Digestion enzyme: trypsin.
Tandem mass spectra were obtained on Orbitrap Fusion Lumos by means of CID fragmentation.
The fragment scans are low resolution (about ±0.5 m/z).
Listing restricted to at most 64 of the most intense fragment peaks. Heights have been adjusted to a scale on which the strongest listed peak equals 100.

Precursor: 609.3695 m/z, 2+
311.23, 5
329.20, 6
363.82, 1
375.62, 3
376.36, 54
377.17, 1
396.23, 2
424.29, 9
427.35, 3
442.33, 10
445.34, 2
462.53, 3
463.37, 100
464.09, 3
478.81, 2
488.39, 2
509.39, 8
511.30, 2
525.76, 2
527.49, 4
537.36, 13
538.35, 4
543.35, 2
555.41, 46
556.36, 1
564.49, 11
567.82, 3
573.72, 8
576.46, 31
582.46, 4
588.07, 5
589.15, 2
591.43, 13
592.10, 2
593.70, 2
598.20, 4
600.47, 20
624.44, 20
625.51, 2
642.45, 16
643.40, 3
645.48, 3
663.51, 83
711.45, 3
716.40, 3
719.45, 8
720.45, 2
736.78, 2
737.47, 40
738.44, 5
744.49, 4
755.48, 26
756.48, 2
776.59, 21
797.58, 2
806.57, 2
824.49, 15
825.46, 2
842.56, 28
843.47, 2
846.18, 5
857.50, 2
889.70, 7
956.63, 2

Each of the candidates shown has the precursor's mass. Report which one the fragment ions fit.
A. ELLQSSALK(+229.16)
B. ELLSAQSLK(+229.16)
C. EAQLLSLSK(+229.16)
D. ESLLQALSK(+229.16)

Answer: C
The b and y ion matches total 3 for A, 5 for B, 14 for C and 6 for D.

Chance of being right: 0.99
Peaks accounted for:
311.23	b3-H2O
329.20	b3
376.36	y1
377.17	y1 isotope
424.29	b4-H2O
442.33	b4
463.37	y2
509.39	y7^2
537.36	b5-H2O
555.41	b5
556.36	b5 isotope
576.46	y3
600.47	precursor-H2O^2
624.44	b6-H2O
642.45	b6
643.40	b6 isotope
645.48	y4-H2O
663.51	y4
737.47	b7-H2O
755.48	b7
756.48	b7 isotope
776.59	y5
824.49	b8-H2O
842.56	b8
843.47	b8 isotope
889.70	y6